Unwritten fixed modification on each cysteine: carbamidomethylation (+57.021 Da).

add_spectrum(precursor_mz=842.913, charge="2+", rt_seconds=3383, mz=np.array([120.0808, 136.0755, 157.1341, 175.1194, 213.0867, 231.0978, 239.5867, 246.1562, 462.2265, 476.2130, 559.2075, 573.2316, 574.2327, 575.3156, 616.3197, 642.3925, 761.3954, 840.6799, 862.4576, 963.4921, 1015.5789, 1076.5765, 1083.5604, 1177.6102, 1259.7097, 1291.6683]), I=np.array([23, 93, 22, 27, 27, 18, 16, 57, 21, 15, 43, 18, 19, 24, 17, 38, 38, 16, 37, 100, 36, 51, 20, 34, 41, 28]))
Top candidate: ETYNTLTTWLTDAR
How sure: 99%
Mods: none | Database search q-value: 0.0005
Fragment ions:
ion	m/z
y1	175.1194
y2	246.1562
y4	462.2265
y5	575.3156
y6	761.3954
y8	963.4921
y9	1076.5765
y11	1291.6683
b2	231.0978
b2-18	213.0867
immonium Y	136.0755

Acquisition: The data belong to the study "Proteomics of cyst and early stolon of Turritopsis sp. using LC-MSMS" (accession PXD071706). Sample details: organism: Turritopsis sp; material: cyst; treatment: mechanical injury. Cleavage enzyme: trypsin. MS/MS on LTQ Orbitrap, fragmentation by HCD.